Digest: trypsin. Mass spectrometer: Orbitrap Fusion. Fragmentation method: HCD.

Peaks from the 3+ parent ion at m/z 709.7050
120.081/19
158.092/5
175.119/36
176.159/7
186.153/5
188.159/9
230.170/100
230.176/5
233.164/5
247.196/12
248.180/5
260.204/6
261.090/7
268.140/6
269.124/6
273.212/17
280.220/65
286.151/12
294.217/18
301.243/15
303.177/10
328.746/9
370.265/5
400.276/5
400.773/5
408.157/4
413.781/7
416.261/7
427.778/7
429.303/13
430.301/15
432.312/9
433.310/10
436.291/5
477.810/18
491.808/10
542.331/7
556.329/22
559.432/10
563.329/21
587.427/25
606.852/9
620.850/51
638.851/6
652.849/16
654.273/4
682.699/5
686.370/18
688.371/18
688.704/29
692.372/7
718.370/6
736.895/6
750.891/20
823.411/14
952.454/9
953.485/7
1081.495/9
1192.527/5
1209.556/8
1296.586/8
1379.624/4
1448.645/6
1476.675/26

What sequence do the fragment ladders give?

The precursor is at m/z 709.7050, its charge is 3+, and its neutral mass is 2126.093 Da.

y series, read from the C-terminus, beginning at water plus a proton (19.018):
y1 175.119: +156.101 = R
y2 303.177: +128.058 = Q
y3 416.261: +113.084 = L/I
y4 563.329: +147.068 = F
y5 692.372: +129.043 = E
y6 823.411: +131.039 = M
y7 952.454: +129.043 = E
y8 1081.495: +129.041 = E
y9 1209.556: +128.061 = Q
y10 1296.586: +87.030 = S
The gap from the last y ion to the whole peptide (MH+) is 830.51, which corresponds to a stretch that the mass alone does not identify

That gives <830.51>SQEEMEFLQR; these steps do not settle the rest. I and L are not distinguished.

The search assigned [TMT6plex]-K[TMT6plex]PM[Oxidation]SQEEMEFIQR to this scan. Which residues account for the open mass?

830.51: [TMT6plex]-K[TMT6plex]PM[Oxidation], 830.509 by calculation
Calculated mass 2126.091 Da; observed 2126.093 Da.

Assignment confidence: 99%
What each peak is: {"120.081": "imm. F", "158.092": "y1-NH3+", "175.119": "y1+", "230.170": "cleaved tag", "286.151": "y2-NH3+", "294.217": "b1++", "303.177": "y2+", "408.157": "internal MEF", "416.261": "y3+", "559.432": "a1+", "563.329": "y4+", "587.427": "b1+", "652.849": "b7++", "688.371": "p-CH4SO+++", "688.704": "p-CH4SO+++ isotope", "692.372": "y5+", "718.370": "b8++", "823.411": "y6+", "952.454": "y7+", "1081.495": "y8+", "1192.527": "y9-NH3+", "1209.556": "y9+", "1296.586": "y10+", "1379.624": "y11-CH4SO+", "1476.675": "y12-CH4SO+"}